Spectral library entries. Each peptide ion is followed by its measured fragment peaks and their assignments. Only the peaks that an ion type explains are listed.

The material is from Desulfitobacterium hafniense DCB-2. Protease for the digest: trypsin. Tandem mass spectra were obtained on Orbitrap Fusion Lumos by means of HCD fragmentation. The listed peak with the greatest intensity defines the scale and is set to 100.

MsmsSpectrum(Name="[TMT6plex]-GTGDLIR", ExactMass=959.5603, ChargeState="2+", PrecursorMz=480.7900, masses=np.array([560.292,175.120,401.290,673.377,230.172,158.094,271.179,645.382,199.182,445.265,274.105,786.463,758.466,288.205,287.194,573.340,388.243,384.264,227.177,112.088,471.786,499.291,472.277,360.247,286.142,387.190,259.199,516.318]), heights=np.array([100.0,40.9,33.4,33.2,9.6,6.8,6.7,5.5,4.8,4.6,3.5,3.3,3.2,3.1,2.8,2.6,2.2,2.1,2.0,1.7,1.7,1.6,1.6,1.4,1.2,1.2,1.2,1.0]), annotation=["b4","y1","y3","b5","intact tag","y1-17","y2-17","a5","internal-LI-28","b3","internal-TGD","b6","a6","y2","b1","y5","b2","y3-17","internal-LI","immonium R-17","precursor-18(2+)","y4-17","precursor-17(2+)","a2","internal-GDL","internal-TGDL","a1","y4"])
Match probability: 99%

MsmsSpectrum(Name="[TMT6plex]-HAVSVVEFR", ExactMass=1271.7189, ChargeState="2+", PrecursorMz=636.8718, masses=np.array([322.190,230.172,906.511,624.372,367.232,175.120,438.270,723.441,537.339,835.473,951.553,822.510,339.237,305.163,736.404,606.361,158.094,705.430,120.082,303.684,312.690,695.446,110.072,353.219,410.275,550.303,649.372,451.234,229.120,357.216,509.344,258.147,187.109,362.224,286.178,268.168,159.114,240.136,923.558]), heights=np.array([100.0,97.6,72.0,48.3,47.7,47.4,41.7,36.5,31.5,29.8,27.6,25.3,25.2,24.1,22.9,21.4,20.0,17.8,16.7,13.2,12.3,11.9,10.1,8.3,7.8,7.7,7.4,6.3,5.9,5.6,5.6,5.4,5.1,5.1,5.1,4.9,4.9,4.8,4.7]), annotation=["y2","intact tag","y8","b4","b1","y1","b2","b5","b3","y7","b7","b6","a1","y2-17","y6","b4-18","y1-17","b5-18","immonium F","b4-18(2+)","b4(2+)","a5","immonium H","b5-18(2+)","a2","y4","y5","y3","internal-VE","internal-AVSV","a3","internal-AVS","internal-VS","b5(2+)","internal-VSV","internal-VSV-18","internal-VS-28","internal-AVS-18","a7"])
Match probability: 99%

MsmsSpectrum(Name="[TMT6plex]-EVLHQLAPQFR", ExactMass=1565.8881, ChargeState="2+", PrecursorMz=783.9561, masses=np.array([359.215,571.369,458.284,996.541,230.171,1109.626,418.747,1208.695,836.488,530.275,708.429,859.482,547.302,949.574,226.120,731.423,1020.607,430.289,175.120,110.072,618.339,331.220,266.126,680.434,475.290,379.211,450.249,158.093,808.496,322.189,543.373,498.775,251.151,305.162,601.314,842.455,373.189,623.365,350.219]), heights=np.array([100.0,90.5,85.8,79.8,73.4,61.1,57.9,52.5,51.0,51.0,48.6,48.4,39.9,38.6,38.0,35.9,34.6,33.6,31.2,29.8,28.1,27.3,23.9,22.9,17.7,16.4,16.2,15.9,15.5,13.6,13.5,13.1,13.0,12.9,12.0,11.2,11.1,9.9,9.2]), annotation=["b1","b3","b2","y8","intact tag","y9","b5(2+)","y10","b5","y4-17","b4","y7","y4","b6","internal-PQ","y6","b7","a2","y1","immonium H","y5","a1","internal-HQ","a4","b6(2+)","internal-LHQ","y3","y1-17","a5","y2","a3","y8(2+)","internal-LH","y2-17","y5-17","y7-17","internal-PQF","b9(2+)","internal-VLH"])
Match probability: 99%